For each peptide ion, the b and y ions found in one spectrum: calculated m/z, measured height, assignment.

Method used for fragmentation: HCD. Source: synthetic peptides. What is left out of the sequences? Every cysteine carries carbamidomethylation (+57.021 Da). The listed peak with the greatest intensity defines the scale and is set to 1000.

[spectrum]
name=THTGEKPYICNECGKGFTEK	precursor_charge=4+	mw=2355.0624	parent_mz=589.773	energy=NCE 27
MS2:
147.113|116 <y1>
239.114|442 <b2>
340.162|47 <b3>
463.724|70 <y8 2+>
514.264|23 <b9 2+>
526.226|70 <b5>
568.257|209 <y14 3+>
581.293|163 <y5>
585.266|1000 <y10 2+>
651.301|47 <b11 2+>
654.321|47 <b6>
665.282|140 <y11 2+>
672.977|163 <y17 3+>
706.659|674 <y18 3+>
715.822|23 <b12 2+>
721.824|93 <y12 2+>
737.326|23 <b19 3+>
766.409|70 <y7>
803.355|70 <y13 2+>
851.882|209 <y14 2+>
926.440|47 <y8>

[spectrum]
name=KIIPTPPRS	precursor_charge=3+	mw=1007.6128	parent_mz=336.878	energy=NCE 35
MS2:
228.632|200 <y4 2+>
242.186|40 <b2>
262.151|90 <y2>
355.270|710 <b3>
359.204|1000 <y3>
452.323|80 <b4>
456.257|960 <y4>
553.371|30 <b5>
557.304|20 <y5>

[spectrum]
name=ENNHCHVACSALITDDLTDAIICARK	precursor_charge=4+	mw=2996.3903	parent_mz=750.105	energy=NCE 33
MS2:
147.113|100 <y1>
244.093|40 <b2>
303.214|80 <y2>
324.187|80 <y5 2+>
374.251|120 <y3>
380.729|60 <y6 2+>
396.646|190 <b6 2+>
416.247|60 <y7 2+>
446.180|180 <b7 2+>
473.761|30 <y8 2+>
481.698|230 <b8 2+>
495.195|70 <b4>
524.284|90 <y9 2+>
534.282|570 <y4>
561.714|120 <b9 2+>
580.826|50 <y10 2+>
605.230|230 <b10 2+>
638.340|70 <y11 2+>
640.748|620 <b11 2+>
647.366|1000 <y5>
655.225|40 <b5>
695.853|60 <y12 2+>
697.290|610 <b12 2+>
746.377|180 <y13 2+>
753.832|230 <b13 2+>
760.450|480 <y6>
792.284|230 <b6>
802.919|90 <y14 2+>
804.356|40 <b14 2+>
831.487|560 <y7>
859.461|80 <y15 2+>
891.353|150 <b7>
919.383|210 <b16 2+>
938.496|30 <y17 2+>
946.514|610 <y8>
962.390|120 <b8>
1018.511|60 <y18 2+>
1047.562|590 <y9>
1054.030|40 <y19 2+>
1160.646|110 <y10>
1275.673|80 <y11>
1280.490|60 <b11>
1390.699|60 <y12>
1393.574|50 <b12>
1491.747|130 <y13>
1604.831|30 <y14>

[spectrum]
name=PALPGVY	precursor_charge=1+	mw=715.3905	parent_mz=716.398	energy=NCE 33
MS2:
169.097|360 <b2>
182.081|60 <y1>
281.150|140 <y2>
282.181|200 <b3>
338.171|40 <y3>
379.234|40 <b4>
435.224|1000 <y4>
436.255|100 <b5>
535.324|70 <b6>
548.308|100 <y5>

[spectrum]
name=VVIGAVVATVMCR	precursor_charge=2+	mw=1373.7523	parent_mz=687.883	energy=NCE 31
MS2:
175.119|60 <y1>
199.144|660 <b2>
312.228|60 <b3>
335.150|60 <y2>
369.250|120 <b4>
440.287|400 <b5>
466.190|150 <y3>
539.355|190 <b6>
565.258|130 <y4>
588.815|40 <y11 2+>
638.424|40 <b7>
666.306|380 <y5>
709.461|10 <b8>
737.343|770 <y6>
836.412|1000 <y7>
935.480|490 <y8>
1006.517|190 <y9>
1063.539|720 <y10>
1176.623|400 <y11>
1275.691|10 <y12>

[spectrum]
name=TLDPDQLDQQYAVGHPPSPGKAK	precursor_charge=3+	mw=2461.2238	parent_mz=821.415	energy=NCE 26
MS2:
147.113|23 <y1>
215.139|333 <b2>
330.166|437 <b3>
391.232|80 <y8 2+>
459.761|23 <y9 2+>
488.272|46 <y10 2+>
500.319|46 <y5>
573.325|34 <y12 2+>
654.857|69 <y13 2+>
670.304|46 <b6>
781.457|264 <y8>
782.915|115 <y15 2+>
840.429|299 <y16 2+>
896.971|253 <y17 2+>
961.000|126 <y18 2+>
1018.513|138 <y19 2+>
1067.040|1000 <y20 2+>
1124.553|563 <y21 2+>

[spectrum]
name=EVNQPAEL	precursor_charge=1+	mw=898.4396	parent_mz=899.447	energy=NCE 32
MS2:
229.118|150 <b2>
261.145|140 <y2>
332.182|90 <y3>
343.161|130 <b3>
429.234|1000 <y4>
471.220|220 <b4>

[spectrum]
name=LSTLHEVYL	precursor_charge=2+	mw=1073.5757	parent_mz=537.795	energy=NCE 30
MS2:
132.102|630 <y1>
201.123|170 <b2>
295.165|610 <y2>
341.182|40 <b6 2+>
390.716|30 <b7 2+>
472.248|50 <b8 2+>
552.314|140 <b5>
660.335|70 <y5>
681.357|480 <b6>
773.419|30 <y6>
780.425|1000 <b7>
874.467|100 <y7>
943.488|390 <b8>
961.499|180 <y8>

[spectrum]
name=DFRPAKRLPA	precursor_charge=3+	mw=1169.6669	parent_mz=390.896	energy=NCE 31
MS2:
187.108|676 <y2>
210.106|113 <b3 2+>
263.103|42 <b2>
292.698|56 <y5 2+>
300.192|56 <y3>
328.216|28 <y6 2+>
376.742|423 <y7 2+>
419.204|465 <b3>
436.248|789 <b7 2+>
454.793|1000 <y8 2+>
456.293|409 <y4>
492.791|296 <b8 2+>
516.257|28 <b4>
528.327|831 <y9 2+>
541.317|28 <b9 2+>
584.388|296 <y5>
587.294|113 <b5>
655.425|211 <y6>
715.389|28 <b6>
752.478|183 <y7>

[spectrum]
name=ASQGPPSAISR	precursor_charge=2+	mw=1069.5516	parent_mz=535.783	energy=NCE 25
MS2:
159.076|80 <b2>
175.119|30 <y1>
262.151|170 <y2>
287.135|80 <b3>
344.156|320 <b4>
364.208|570 <y7 2+>
375.235|60 <y3>
392.719|30 <y8 2+>
441.209|20 <b5>
446.272|60 <y4>
456.749|400 <y9 2+>
500.265|130 <y10 2+>
533.304|70 <y5>
630.357|170 <y6>
727.410|740 <y7>
784.431|1000 <y8>
809.415|20 <b9>
896.447|20 <b10>
912.490|50 <y9>

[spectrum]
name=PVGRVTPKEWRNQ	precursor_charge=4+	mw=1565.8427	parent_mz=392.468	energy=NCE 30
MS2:
147.076|240 <y1>
197.128|90 <b2>
205.629|30 <b4 2+>
255.163|20 <b5 2+>
261.119|40 <y2>
279.176|30 <b8 3+>
305.687|290 <b6 2+>
322.191|80 <b9 3+>
354.214|40 <b7 2+>
410.251|30 <b4>
417.220|260 <y3>
418.261|60 <b8 2+>
436.251|100 <b11 3+>
457.581|460 <y11 3+>
474.265|160 <b12 3+>
479.249|180 <y7 2+>
490.604|1000 <y12 3+>
509.319|30 <b5>
603.300|760 <y4>
610.367|200 <b6>
653.873|40 <b11 2+>
685.868|30 <y11 2+>
732.342|580 <y5>
860.437|80 <y6>
957.490|30 <y7>

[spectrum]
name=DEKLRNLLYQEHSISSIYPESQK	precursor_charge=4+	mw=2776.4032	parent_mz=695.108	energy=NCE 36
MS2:
147.113|131 <y1>
245.077|60 <b2>
275.171|60 <y2>
294.653|357 <y5 2+>
362.203|333 <y3>
376.185|83 <y6 2+>
378.704|36 <b6 2+>
435.246|60 <b7 2+>
486.256|12 <b4>
491.246|119 <y4>
491.788|48 <b8 2+>
513.935|95 <b12 3+>
542.946|119 <b13 3+>
573.319|12 <b9 2+>
580.641|24 <b14 3+>
588.299|1000 <y5>
609.651|24 <b15 3+>
637.349|24 <b10 2+>
638.662|12 <b16 3+>
701.870|48 <b11 2+>
751.362|226 <y6>
756.400|83 <b6>
770.399|95 <b12 2+>
813.915|143 <b13 2+>
864.446|24 <y7>
869.484|36 <b7>
870.457|60 <b14 2+>
898.429|12 <y15 2+>
913.973|48 <b15 2+>
951.478|36 <y8>
957.489|83 <b16 2+>
982.568|48 <b8>
1014.031|24 <b17 2+>
1038.510|60 <y9>
1095.563|12 <b18 2+>
1145.631|12 <b9>